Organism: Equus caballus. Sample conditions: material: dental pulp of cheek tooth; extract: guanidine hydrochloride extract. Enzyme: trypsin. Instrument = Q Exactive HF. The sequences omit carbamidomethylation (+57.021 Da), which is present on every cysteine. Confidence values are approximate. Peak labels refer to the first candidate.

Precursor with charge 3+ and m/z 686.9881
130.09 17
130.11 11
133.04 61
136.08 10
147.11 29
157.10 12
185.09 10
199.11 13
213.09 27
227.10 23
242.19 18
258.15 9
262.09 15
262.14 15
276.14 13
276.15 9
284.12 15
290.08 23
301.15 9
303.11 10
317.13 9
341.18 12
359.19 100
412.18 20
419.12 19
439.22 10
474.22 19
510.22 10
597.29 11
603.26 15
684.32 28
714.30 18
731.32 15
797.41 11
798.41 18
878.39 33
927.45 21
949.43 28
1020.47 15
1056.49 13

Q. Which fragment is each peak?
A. 147.11: y1 | 262.14: y2 | 359.19: y3 | 474.22: y4 | 603.26: y5 | 731.32: y6 | 878.39: y7 | 949.43: y8 | 1020.47: y9 | 242.19: b2 | 130.09: y1-17 | 341.18: y3-18 | 714.30: y6-17 | 185.09: internal-PD-28 | 199.11: internal-PE-28 | 213.09: internal-PD | 227.10: internal-PE | 276.14: internal-FQ | 284.12: internal-PDA | 303.11: internal-CAA | 412.18: internal-PDAQ | 510.22: internal-PEPDA | 133.04: C(cam) immonium

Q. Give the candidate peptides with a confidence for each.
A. LKPEPDAQCAAFQEDPDK (99%)